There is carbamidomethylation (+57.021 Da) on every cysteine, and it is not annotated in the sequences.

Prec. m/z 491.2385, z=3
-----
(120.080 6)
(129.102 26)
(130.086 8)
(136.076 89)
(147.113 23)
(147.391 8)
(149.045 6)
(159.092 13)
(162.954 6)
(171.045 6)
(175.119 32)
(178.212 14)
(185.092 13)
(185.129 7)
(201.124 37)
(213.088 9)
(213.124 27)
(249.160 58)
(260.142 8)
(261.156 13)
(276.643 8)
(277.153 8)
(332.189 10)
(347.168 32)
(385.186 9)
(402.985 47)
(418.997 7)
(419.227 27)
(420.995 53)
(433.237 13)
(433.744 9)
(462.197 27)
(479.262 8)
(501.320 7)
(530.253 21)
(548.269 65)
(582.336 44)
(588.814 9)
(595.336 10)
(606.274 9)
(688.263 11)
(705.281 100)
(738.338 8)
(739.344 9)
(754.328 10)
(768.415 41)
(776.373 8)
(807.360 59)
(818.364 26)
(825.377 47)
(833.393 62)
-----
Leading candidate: N(+0.98)IIHGSDSVESANK
Certainty: 95%
Modified residues: deamidation on N1
Formula: C60H98N18O25
Monoisotopic mass: 1470.6951 Da
Bond coverage: 8 of 13
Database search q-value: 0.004
Precursor neutral mass: 1470.694 Da
Stretches of unproven order: N1-H4, G5-D7
Matched peaks: [(548.269, "y5"), (807.360, "b8-H2O"), (825.377, "b8"), (201.124, "a2"), (419.227, "y4"), (129.102, "y1-H2O"), (147.113, "y1"), (530.253, "y5-H2O"), (261.156, "y2"), (332.189, "y3"), (606.274, "b12²⁺"), (130.086, "y1-NH3"), (738.338, "b7"), (479.262, "b4")]

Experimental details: The study covers Spodoptera frugiperda and Trichoplusia ni. The sample: strain: High Five; material: cells; extract: tryptic peptides, high pH reversed-phase prefractionated; method: MaxQuant Andromeda peak list, HCD FTMS. Protease for the digest: trypsin. Where isotope peaks gave a fragment's charge, it was converted to its singly charged m/z.